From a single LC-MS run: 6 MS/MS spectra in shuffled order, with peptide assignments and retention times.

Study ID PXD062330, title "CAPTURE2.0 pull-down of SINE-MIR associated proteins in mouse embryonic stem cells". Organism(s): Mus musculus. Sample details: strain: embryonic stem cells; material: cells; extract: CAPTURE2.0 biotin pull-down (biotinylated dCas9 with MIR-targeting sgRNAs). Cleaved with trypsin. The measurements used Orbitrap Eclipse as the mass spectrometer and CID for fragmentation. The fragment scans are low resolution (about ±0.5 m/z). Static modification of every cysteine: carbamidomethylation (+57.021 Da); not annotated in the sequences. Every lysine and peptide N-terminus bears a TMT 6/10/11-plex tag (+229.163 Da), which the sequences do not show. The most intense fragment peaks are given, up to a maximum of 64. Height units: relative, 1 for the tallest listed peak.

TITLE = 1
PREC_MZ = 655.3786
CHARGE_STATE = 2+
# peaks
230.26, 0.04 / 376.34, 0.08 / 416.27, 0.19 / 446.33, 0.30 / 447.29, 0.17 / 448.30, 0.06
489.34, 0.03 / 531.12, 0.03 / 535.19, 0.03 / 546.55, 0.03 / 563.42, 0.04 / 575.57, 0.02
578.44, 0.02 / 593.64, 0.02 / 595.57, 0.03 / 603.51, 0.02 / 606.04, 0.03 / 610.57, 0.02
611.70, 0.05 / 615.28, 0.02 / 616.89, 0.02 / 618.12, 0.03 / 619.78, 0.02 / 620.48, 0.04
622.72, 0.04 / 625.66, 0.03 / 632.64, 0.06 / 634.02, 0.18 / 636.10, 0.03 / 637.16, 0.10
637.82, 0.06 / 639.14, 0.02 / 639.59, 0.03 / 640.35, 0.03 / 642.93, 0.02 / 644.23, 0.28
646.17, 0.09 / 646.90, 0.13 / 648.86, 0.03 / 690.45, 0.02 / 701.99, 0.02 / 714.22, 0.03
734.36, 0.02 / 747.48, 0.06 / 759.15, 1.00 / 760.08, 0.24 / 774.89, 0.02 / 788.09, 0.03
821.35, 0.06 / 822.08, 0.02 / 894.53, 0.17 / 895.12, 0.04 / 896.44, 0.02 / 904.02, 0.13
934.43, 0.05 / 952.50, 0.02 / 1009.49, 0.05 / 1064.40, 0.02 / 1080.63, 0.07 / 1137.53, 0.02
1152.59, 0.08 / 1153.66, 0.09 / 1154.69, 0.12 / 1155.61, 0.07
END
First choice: ADFGSNIK (near certain, 99%)
Peak labels: b2 at 416.27, y6 at 894.53, parent-H2O^2 at 646.17, y1 at 376.34, y5 at 747.48, b6 at 821.35, y7 at 1009.49, b7 at 934.43, b3 at 563.42, b4 at 620.48, y2 at 489.34, y4 at 690.45, y3 at 603.51
Retention time: 40.6 min

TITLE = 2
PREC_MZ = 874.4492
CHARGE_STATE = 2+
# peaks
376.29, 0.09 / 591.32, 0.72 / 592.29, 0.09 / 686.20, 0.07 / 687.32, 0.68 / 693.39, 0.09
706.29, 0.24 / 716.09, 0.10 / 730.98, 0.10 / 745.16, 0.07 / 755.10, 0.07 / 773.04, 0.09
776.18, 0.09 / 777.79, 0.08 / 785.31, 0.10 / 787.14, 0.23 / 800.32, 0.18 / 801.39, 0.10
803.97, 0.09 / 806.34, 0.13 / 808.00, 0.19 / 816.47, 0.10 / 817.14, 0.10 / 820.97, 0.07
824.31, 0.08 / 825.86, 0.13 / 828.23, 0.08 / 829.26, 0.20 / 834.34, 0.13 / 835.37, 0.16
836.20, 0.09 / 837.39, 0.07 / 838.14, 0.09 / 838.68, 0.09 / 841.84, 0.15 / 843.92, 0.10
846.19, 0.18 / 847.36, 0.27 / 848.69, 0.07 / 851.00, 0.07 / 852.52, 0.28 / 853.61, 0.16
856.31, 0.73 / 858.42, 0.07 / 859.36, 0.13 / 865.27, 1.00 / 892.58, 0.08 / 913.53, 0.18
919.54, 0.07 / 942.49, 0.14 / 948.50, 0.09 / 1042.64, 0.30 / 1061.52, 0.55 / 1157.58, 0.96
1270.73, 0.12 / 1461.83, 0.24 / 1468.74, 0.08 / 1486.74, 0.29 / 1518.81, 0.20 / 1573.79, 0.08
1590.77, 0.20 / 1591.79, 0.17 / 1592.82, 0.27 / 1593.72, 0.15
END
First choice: GPSTDLLEDLSESR (near certain, 99%)
Peak labels: parent-H2O^2 at 865.27, b9 at 1157.58, y5 at 591.32, b5 at 687.32, y9 at 1061.52, b8 at 1042.64, b12 at 1486.74, y6 at 706.29, y13 at 1461.83, b7 at 913.53, b6 at 800.32, y7 at 835.37, b10 at 1270.73, b6 13C at 801.39, y7 13C at 836.20, y5 13C at 592.29, y8 at 948.50, b12-H2O at 1468.74, b13 at 1573.79
Retention time: 66.7 min

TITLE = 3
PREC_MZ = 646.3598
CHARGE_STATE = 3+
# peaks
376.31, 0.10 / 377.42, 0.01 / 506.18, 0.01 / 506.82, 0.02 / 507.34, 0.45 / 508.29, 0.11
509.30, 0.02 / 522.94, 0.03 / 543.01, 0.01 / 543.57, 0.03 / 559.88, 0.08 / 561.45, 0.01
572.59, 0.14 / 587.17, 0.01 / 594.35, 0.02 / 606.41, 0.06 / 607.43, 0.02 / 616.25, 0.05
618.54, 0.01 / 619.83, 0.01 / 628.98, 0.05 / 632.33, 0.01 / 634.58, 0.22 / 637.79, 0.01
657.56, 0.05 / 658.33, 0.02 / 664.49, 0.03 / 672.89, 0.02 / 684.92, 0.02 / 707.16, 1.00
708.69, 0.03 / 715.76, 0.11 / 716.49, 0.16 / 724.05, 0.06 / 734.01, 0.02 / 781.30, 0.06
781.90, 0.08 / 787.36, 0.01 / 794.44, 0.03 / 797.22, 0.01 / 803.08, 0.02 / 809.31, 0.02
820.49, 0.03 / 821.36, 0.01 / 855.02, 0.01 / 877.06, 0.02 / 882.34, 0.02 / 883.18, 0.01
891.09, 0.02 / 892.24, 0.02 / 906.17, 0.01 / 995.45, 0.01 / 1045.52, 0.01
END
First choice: LESVEEQVSTVMK (near certain, 99%)
Peak labels: b11-H2O^2 at 707.16, y2 at 507.34, b8^2 at 572.59, b11^2 at 715.76, y2 13C at 508.29, y1 at 376.31, y3 at 606.41, b7^2 at 522.94, y5 at 794.44, y3 13C at 607.43, y1 13C at 377.42
Retention time: 72.0 min

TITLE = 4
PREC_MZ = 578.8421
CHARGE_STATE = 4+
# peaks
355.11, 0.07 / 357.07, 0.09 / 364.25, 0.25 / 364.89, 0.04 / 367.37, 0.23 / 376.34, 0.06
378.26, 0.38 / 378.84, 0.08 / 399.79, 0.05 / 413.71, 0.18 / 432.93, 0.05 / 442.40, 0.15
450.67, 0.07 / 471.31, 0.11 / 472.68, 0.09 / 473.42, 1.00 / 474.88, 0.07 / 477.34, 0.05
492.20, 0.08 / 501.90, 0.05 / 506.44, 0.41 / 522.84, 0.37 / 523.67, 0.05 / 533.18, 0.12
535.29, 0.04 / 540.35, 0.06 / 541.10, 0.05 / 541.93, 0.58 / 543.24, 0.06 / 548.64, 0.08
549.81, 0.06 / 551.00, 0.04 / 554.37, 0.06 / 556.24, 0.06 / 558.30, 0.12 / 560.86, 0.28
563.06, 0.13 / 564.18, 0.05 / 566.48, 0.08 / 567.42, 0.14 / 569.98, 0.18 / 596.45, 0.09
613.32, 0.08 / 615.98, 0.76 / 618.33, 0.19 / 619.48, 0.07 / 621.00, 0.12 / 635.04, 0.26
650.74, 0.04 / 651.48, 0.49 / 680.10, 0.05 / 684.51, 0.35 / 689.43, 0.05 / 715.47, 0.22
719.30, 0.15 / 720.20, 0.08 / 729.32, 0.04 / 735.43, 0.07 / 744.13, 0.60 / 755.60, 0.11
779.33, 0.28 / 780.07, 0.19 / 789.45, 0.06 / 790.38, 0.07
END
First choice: LQFHAGQAWVPDKK (near certain, 99%)
Peak labels: y4^2 at 473.42, y6^2 at 615.98, y9^2 at 744.13, b8^2 at 541.93, y7^2 at 651.48, b7^2 at 506.44, b4^2 at 378.26, y5^2 at 522.84, b10^2 at 684.51, y10^2 at 779.33, b9^2 at 635.04, y2^2 at 367.37, y8^2 or y2-H2O at 715.47, b3 at 618.33, b5^2 at 413.71, b6^2 at 442.40, b4 at 755.60, b2 at 471.31, b3 13C at 619.48, y1 at 376.34
Retention time: 54.2 min

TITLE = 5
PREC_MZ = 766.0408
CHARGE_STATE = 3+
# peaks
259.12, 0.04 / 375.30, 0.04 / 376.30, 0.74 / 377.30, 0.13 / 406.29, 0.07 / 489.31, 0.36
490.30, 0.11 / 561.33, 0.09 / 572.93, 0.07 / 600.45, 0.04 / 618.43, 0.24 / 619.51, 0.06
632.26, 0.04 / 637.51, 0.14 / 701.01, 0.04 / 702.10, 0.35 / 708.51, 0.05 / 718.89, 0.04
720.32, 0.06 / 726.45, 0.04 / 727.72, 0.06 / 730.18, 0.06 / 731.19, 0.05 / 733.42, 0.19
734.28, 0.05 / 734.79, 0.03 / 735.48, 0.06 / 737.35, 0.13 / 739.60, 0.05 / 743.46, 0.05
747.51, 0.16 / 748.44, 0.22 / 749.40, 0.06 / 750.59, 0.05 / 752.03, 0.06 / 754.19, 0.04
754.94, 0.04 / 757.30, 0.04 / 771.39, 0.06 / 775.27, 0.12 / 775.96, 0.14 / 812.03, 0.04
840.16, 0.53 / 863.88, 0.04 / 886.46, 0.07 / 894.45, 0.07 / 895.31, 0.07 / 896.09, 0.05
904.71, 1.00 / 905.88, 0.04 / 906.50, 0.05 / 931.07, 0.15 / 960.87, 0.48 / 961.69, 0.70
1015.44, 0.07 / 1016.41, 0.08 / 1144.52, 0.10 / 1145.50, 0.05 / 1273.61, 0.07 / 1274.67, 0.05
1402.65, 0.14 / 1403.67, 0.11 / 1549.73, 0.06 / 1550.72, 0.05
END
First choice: TDDPIDEEEEFEELK (near certain, 99%)
Peak labels: b13^2 at 904.71, y1 at 376.30, b12^2 at 840.16, b14^2 at 960.87, y2 at 489.31, b10^2 at 702.10, y3 at 618.43, y4 at 747.51, b9^2 at 637.51, b10 at 1402.65, y1 13C at 377.30, b11^2 at 775.27, y2 13C at 490.30, b10 13C at 1403.67, b8 at 1144.52, b3 at 561.33, b8^2 at 572.93, b7 at 1015.44, b6 at 886.46, y5 at 894.45, b9 at 1273.61, b11 at 1549.73, y3 13C at 619.51, b5 at 771.39, b9 13C at 1274.67, b11 13C at 1550.72, a5 at 743.46, b8 13C at 1145.50, y3-H2O at 600.45
Retention time: 64.8 min

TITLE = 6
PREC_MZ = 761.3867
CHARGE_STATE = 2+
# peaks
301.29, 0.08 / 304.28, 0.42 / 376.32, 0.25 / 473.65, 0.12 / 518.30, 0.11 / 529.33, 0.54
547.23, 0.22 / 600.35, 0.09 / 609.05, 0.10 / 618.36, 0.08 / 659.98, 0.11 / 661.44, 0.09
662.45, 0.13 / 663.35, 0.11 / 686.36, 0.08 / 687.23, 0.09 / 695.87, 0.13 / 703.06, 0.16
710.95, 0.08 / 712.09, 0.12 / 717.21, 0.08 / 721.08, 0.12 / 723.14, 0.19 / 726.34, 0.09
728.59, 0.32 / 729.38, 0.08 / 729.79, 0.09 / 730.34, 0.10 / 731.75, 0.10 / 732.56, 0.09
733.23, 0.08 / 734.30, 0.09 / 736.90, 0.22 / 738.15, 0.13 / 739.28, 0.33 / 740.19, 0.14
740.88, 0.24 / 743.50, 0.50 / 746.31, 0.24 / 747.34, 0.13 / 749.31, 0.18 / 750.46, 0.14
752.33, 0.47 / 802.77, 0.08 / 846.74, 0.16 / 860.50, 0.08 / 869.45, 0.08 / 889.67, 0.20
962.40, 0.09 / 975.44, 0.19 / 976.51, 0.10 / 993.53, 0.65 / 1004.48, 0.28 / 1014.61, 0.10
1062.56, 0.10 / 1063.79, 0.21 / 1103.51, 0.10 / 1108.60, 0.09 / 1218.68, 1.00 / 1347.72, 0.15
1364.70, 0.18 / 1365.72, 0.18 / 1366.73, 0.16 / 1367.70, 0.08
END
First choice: ALDAQFEVDER (near certain, 99%)
Peak labels: b9 at 1218.68, y8 at 993.53, b3 at 529.33, parent-H2O^2 at 752.33, y2 at 304.28, b5 at 728.59, b7 at 1004.48, b10 at 1347.72, y4 at 518.30, b8 at 1103.51, y9 at 1108.60, b4 at 600.35, b1 at 301.29
Retention time: 47.5 min